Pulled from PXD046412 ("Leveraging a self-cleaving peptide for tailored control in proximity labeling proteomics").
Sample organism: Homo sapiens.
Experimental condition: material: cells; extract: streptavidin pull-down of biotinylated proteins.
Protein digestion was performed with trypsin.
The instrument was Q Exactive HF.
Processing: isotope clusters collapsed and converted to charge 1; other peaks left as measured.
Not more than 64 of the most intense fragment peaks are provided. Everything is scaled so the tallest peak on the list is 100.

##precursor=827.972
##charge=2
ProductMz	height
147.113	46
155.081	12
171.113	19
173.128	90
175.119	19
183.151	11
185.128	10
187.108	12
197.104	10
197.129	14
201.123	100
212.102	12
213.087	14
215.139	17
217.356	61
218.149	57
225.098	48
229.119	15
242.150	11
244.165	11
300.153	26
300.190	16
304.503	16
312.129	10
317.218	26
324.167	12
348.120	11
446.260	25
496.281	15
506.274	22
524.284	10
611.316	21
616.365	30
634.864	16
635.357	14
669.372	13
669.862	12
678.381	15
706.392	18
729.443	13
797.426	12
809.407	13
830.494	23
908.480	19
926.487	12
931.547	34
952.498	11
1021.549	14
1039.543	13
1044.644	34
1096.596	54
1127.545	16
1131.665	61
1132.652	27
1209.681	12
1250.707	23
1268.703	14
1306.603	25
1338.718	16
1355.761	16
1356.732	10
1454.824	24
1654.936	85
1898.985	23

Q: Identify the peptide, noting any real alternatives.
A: TVVSHSLTTLGLEVAK
Confidence in the match: 0.99

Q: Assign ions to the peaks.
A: 147.11: y1, 171.11: int LG, 173.13: a2, 187.11: int VS, 197.10: int SH-CO, 197.13: int LT-H2O, 201.12: b2, 215.14: int LT, 218.15: y2, 225.10: int SH, 229.12: int EV, 300.15: int GLE, 300.19: b3, 312.13: int SHS, 317.22: y3, 324.17: int VSH, 446.26: y4, 506.27: b5-H2O, 524.28: b5, 611.32: b6, 616.37: y6, 634.86: y12++, 669.37: y13-H2O++, 669.86: b13++, 678.38: y13++, 706.39: b7-H2O, 729.44: y7, 830.49: y8, 908.48: b9-H2O, 926.49: b9, 931.55: y9, 1044.64: y10, 1096.60: b11, 1131.67: y11, 1209.68: b12, 1250.71: y12-H2O, 1268.70: y12, 1338.72: b13, 1355.76: y13, 1454.82: y14, 1654.94: precursor

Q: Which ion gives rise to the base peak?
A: mz=201.123; ion=b2; description=the first 2 residues (TV), charge 1+

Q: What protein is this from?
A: Lamina-associated polypeptide 2, isoform alpha (TMPO, P42166), residues 463 to 478.